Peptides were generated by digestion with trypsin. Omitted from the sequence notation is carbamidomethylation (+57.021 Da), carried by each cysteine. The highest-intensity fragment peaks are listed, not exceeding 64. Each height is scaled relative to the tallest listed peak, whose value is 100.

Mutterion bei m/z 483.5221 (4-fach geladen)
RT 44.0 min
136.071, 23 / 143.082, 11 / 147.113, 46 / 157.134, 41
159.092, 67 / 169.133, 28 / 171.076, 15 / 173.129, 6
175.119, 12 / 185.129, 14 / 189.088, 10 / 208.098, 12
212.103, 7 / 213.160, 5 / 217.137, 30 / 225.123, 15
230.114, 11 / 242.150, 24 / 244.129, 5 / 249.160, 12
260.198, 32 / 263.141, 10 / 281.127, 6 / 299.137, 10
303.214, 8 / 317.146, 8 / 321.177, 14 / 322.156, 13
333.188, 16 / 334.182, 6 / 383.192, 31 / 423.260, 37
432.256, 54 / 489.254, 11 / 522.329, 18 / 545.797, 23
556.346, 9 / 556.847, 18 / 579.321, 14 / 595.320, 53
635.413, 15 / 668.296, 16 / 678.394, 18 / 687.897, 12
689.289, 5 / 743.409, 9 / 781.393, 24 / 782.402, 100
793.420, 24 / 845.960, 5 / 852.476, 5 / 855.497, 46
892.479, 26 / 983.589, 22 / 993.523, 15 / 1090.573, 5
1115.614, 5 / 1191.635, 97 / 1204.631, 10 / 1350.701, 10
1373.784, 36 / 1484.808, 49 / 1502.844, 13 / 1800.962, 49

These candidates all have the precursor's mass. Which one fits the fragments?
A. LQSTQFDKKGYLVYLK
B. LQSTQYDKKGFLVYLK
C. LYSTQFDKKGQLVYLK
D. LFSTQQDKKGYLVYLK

Answer: A
b and y ions with a match: 10 for A, 7 for B, 5 for C and 8 for D.

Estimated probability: 0.99
Marked peaks:
y1: 147.113
b2-NH3: 225.123
b2: 242.150
y2: 260.198
int. QST-H2O: 299.137
int. QST: 317.146
y3: 423.260
y4: 522.329
y9^2: 556.346
y5: 635.413
y11-H2O^2: 678.394
y7: 855.497
y8: 983.589
y11: 1373.784
y12-NH3: 1484.808
y15-NH3: 1800.962
Likely interfering peptide: IMNPTVDVFEKR [z=3] - y1 175.119, y2 303.214, y3 432.256, y4 579.321, y6 793.420, y10 1204.631